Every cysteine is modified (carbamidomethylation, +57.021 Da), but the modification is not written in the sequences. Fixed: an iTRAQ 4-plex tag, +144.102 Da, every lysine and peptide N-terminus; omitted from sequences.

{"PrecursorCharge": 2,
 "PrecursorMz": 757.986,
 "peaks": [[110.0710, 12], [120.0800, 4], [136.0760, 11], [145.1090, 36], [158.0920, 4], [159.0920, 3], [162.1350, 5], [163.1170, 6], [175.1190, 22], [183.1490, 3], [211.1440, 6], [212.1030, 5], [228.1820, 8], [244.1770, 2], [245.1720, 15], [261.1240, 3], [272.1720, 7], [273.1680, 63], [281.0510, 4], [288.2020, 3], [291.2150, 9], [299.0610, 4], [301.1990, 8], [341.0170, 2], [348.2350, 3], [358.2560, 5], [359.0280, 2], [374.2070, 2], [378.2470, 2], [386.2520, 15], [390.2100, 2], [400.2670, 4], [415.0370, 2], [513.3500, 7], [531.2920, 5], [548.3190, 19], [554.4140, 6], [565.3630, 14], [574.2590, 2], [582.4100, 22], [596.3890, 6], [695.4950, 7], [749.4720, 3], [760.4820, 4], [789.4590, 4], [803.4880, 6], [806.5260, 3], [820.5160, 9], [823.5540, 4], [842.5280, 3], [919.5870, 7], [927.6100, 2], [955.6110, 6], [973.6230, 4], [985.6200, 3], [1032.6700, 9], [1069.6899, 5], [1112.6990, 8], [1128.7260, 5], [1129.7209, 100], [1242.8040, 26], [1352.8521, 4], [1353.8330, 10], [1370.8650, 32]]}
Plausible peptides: {"QLPLVKPYLR": 0.99}
Modifications: only the fixed ones | Formula: C67[13C]6H123N17[15N]2O15 | Explained intensity: 68% | Cleavages seen: 8 of 9 | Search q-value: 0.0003 | Precursor neutral mass: 1513.957 Da | Order not fixed by the main ion series: P7-Y8
Fragment annotation: {"1129.7209": "y(8)", "273.1680": "b(1)", "145.1090": "intact tag", "1242.8040": "y(9)", "582.4100": "internal PLVK", "175.1190": "y(1)", "548.3190": "y(4)", "245.1720": "a(1)", "386.2520": "b(2)", "565.3630": "y(8) 2+", "136.0760": "imm Y", "820.5160": "y(5)", "1032.6700": "y(7)", "1112.6990": "y(8)-NH3", "919.5870": "y(6)", "803.4880": "y(5)-NH3", "211.1440": "internal LP", "596.3890": "b(4)", "531.2920": "y(4)-NH3", "358.2560": "a(2)", "158.0920": "y(1)-NH3", "749.4720": "precursor-NH3 2+", "183.1490": "internal LP-CO", "288.2020": "y(2)", "261.1240": "internal PY", "842.5280": "internal PLVKPY", "374.2070": "internal PYL"}

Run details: The sample analysed here came from Mus musculus. Digestion enzyme: trypsin. Instrument used: Q Exactive.